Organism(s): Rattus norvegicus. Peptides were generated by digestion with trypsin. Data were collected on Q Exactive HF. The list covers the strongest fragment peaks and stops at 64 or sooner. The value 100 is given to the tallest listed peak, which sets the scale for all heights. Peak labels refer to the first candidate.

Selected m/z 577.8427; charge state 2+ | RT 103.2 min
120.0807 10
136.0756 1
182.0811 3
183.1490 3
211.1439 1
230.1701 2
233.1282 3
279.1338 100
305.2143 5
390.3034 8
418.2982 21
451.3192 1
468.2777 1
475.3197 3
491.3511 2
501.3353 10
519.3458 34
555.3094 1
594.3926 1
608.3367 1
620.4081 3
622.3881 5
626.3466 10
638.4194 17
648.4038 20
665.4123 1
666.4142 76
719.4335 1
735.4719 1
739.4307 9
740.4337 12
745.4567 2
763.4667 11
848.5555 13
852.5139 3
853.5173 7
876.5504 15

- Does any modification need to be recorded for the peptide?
  Yes, the peptide has a TMTpro tag on the N-terminus.

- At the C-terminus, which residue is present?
  Tyrosine (Y).

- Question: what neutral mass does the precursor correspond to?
  Subtract 1.00728 from the m/z and multiply the result by 2: 1153.671 Da.

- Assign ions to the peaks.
  120.0807  immonium F
136.0756  immonium Y
182.0811  y1
183.1490  int(PL-CO)
211.1439  int(PL)
279.1338  y2
305.2143  cleaved tag
390.3034  a1
418.2982  b1
491.3511  a2
501.3353  b2-H2O
519.3458  b2
638.4194  a3
648.4038  b3-H2O
666.4142  b3
735.4719  a4
745.4567  b4-H2O
763.4667  b4
848.5555  a5
876.5504  b5

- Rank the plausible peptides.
  #1 (tmtpro)-LTFPLPY (0.99)

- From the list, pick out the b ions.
  b1, b2, b3, b4 and b5.